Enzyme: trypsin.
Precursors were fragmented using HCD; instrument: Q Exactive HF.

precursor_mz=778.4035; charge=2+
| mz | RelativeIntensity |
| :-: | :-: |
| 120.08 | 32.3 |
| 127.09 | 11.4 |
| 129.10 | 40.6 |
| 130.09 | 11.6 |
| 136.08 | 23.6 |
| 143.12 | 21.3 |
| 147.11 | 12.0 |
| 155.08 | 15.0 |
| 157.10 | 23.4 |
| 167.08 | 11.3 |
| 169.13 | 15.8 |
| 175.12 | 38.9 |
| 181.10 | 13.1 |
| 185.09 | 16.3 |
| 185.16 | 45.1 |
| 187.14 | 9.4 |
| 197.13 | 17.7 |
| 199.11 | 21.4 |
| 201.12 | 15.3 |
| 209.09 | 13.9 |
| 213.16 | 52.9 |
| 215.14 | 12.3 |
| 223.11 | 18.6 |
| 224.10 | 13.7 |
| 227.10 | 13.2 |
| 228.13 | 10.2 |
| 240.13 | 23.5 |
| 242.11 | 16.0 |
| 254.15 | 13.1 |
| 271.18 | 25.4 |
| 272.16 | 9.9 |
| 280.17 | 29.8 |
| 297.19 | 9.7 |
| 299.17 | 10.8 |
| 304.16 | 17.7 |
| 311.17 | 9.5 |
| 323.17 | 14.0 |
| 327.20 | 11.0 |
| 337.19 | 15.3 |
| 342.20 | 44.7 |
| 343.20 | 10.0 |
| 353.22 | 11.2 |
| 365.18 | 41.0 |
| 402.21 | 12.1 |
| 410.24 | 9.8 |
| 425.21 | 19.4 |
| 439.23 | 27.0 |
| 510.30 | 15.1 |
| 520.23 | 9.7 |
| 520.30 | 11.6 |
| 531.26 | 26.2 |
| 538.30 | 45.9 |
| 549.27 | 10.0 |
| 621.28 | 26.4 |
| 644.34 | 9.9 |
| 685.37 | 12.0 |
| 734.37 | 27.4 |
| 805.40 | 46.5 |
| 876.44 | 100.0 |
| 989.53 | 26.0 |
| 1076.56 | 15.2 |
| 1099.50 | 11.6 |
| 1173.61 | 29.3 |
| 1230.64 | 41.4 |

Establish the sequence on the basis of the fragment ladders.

The precursor at m/z 778.4035 with charge 2+ has a neutral mass of 1554.792 Da.

The y ions, taken from the C-terminus, build up from water plus a proton (19.018):
y1 175.12: +156.10 = R
y2 304.16: +129.04 = E
y4 520.23: +216.07 = a gap that could be D + T, or E + S
y5 621.28: +101.05 = T
y6 734.37: +113.09 = L/I
y7 805.40: +71.03 = A
y8 876.44: +71.04 = A
y9 989.53: +113.09 = L/I
y10 1076.56: +87.03 = S
y11 1173.61: +97.05 = P
y12 1230.64: +57.03 = G
Remaining mass between the last y ion and MH+: 325.16 = a stretch of undetermined residues

What the steps support is <gap 325.16>GPSLAALT<gap 216.07>ER; they leave the rest open. L is written for L/I.

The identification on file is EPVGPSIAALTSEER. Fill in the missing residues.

- EPV: calculated 325.164, observed 325.16
- SE: calculated 216.075, observed 216.07
Its calculated mass is 1554.789 Da, and the precursor gives 1554.792.

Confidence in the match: 99%
Marked peaks:
m/z 175.12: y1
m/z 304.16: y2
m/z 520.23: y4
m/z 621.28: y5
m/z 734.37: y6
m/z 805.40: y7
m/z 876.44: y8
m/z 989.53: y9
m/z 1076.56: y10
m/z 1173.61: y11
m/z 1230.64: y12
m/z 227.10: b2
m/z 209.09: b2-H2O
m/z 365.18: b4-H2O
m/z 549.27: b6-H2O
m/z 199.11: a2
m/z 224.10: internal GPS-H2O
m/z 242.11: internal GPS
m/z 254.15: internal PVG
m/z 343.20: internal SIAA